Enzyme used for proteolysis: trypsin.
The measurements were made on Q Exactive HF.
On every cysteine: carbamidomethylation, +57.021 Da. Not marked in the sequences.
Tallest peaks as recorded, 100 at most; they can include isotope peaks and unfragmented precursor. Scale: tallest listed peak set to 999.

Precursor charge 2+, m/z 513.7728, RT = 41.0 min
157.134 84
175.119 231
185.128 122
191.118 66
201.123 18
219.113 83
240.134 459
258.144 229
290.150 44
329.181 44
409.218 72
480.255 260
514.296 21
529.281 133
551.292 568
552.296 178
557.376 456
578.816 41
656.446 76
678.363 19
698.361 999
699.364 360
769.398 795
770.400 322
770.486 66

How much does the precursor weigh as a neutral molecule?
Take the m/z, subtract 1.00728, multiply what remains by 2, and you get 1025.531 Da.

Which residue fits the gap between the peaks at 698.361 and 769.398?
Difference 71.037, in line with alanine (A) (residue mass 71.037).

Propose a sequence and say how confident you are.
GSIAFAAYAR
Estimated confidence: confident

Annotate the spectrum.
698.361  y6
769.398  y7
551.292  y5
240.134  b3-H2O
699.364  y6 isotope
770.400  y7 isotope
480.255  y4
175.119  y1
258.144  b3
552.296  y5 isotope
529.281  b6-H2O
185.128  IA internal
157.134  IA-CO internal
219.113  AF internal
409.218  y3
191.118  AF-CO internal
290.150  AFA internal
329.181  b4
201.123  SI internal

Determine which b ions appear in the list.
b3 and b4.

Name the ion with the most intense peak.
Ion: y6. m/z: 698.361. Corresponds to the last 6 residues (FAAYAR), charge 1+.

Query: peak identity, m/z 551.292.
The peak at m/z 551.292 is the ion y5, which here means the last 5 residues (AAYAR), charge 1+.

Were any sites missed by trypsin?
Missed sites: 0.